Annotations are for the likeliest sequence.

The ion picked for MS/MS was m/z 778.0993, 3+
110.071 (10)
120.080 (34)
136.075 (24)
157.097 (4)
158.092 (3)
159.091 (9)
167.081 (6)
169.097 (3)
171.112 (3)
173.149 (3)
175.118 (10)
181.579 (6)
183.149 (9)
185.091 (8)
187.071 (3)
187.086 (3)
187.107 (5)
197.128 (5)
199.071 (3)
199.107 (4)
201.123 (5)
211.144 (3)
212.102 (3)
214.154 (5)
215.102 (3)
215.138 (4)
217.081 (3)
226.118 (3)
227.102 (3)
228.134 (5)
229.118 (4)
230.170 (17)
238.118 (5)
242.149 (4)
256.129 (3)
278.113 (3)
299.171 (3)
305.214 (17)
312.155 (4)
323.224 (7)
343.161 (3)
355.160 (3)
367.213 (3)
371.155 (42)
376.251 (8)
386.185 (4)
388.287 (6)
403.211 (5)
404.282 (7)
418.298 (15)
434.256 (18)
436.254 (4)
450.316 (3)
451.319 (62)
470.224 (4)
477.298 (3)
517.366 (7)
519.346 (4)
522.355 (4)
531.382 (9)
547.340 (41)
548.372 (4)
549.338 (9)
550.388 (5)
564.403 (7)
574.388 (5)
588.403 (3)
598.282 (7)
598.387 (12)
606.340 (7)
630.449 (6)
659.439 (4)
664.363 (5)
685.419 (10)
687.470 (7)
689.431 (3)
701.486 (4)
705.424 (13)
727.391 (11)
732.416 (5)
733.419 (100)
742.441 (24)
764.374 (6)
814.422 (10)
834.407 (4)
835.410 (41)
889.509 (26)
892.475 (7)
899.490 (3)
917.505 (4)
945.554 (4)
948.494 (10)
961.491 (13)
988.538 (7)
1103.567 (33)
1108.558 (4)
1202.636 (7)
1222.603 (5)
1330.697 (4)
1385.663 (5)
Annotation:
ion	m/z
y1 +K[TMTpro]	451.32
y2 +F	598.39
y3 +S	685.42
y4 +G	742.44
y5 +F	889.51
b1 +[TMTpro]-E	434.26
b2 +L	547.34
b3 +W	733.42
b5 +PS	917.51
b6 +A	988.54
b7 +D	1103.57
b8 +V	1202.64
b9 +Q	1330.70
y5-H2O^2+	436.25
y9-NH3^2+	664.36
b5-H2O	899.49
a2	519.35
a3	705.42
int(PS-CO)	157.10
int(PS-H2O)	167.08
int(PS)	185.09
int(AD)	187.07
int(DV-CO)	187.11
int(QI-CO)	214.15
int(DV)	215.10
int(VQ)	228.13
int(PSA-H2O)	238.12
int(QI)	242.15
int(PSA)	256.13
int(DVQ)	343.16
int(PSAD)	371.16
int(PSADV)	470.22
int(PSADVQ)	598.28
imm. F	120.08
imm. W	159.09
intact tag	305.21
Plausible peptides:
1) [TMTpro]-ELWPSADVQIFGSFK[TMTpro] 99%
Modifications: a TMTpro tag on the N-terminus and a TMTpro tag on K15
Theoretical neutral mass: 2331.2760 Da
Precursor mass error: +0.0 ppm
Share of listed intensity explained: 57%
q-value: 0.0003
Source protein: Terminal nucleotidyltransferase 4B (Tent4b, Q68ED3)
Position in protein: 168-182
Residues whose order the peaks leave open: P4-S5
Probably co-isolated: [TMTpro]-ATENDIYNFFSPLNPMR (3+), giving y1 175.12, y3 403.21, b2 477.30, b3 606.34, y6 727.39, y7 814.42, b5 835.41, b6 948.49, y8 961.49, y9 1108.56, y10 1222.60, y11 1385.66

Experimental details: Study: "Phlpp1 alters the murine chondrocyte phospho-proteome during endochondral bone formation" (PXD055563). Sample species: Mus musculus. The sample: material: chondrocytes; extract: total protein (unenriched); fraction: 02. Protein digestion was performed with trypsin. Data acquired on Orbitrap Fusion Lumos.